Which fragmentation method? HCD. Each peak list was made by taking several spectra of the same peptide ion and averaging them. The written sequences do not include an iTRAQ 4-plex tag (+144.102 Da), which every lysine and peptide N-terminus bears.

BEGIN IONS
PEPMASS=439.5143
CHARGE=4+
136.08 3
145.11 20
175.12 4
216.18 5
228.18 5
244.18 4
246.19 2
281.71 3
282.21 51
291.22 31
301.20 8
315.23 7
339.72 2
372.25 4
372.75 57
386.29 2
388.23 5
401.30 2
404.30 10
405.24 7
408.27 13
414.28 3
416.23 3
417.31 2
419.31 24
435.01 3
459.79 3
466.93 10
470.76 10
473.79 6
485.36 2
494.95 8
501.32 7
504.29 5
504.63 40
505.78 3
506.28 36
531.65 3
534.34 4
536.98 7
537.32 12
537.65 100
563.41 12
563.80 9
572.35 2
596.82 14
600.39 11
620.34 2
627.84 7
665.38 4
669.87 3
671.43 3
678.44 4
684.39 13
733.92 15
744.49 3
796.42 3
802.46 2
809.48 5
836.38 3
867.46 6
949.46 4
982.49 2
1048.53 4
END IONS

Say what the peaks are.
| m/z | ion |
|---|---|
| 145.11 | cleaved tag |
| 216.18 | a1 |
| 244.18 | b1 |
| 282.21 | y2^2 |
| 291.22 | y1 |
| 315.23 | b3^2 |
| 339.72 | y3^2 |
| 372.75 | b4^2 |
| 386.29 | int. LK |
| 388.23 | int. KD |
| 405.24 | y4^2 |
| 408.27 | b5^2 |
| 435.01 | parent-18^4 |
| 466.93 | y8^3 |
| 470.76 | y5^2 |
| 473.79 | b6^2 |
| 501.32 | int. LKD |
| 504.63 | y9^3 |
| 506.28 | y6^2 |
| 563.41 | y2 |
| 563.80 | y7^2 |
| 572.35 | int. LKDA |
| 596.82 | b8^2 |
| 678.44 | y3 |
| 744.49 | b4 |
| 809.48 | y4 |

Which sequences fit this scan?
1. VLKDAMMDKK, 99%

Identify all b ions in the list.
b1, b3, b4, b5, b6 and b8.

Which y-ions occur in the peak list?
y1, y2, y3, y4, y5, y6, y7, y8 and y9.

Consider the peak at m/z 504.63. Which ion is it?
The peak at m/z 504.63 is y9^3: the last 9 residues (LKDAMMDKK), charge 3+.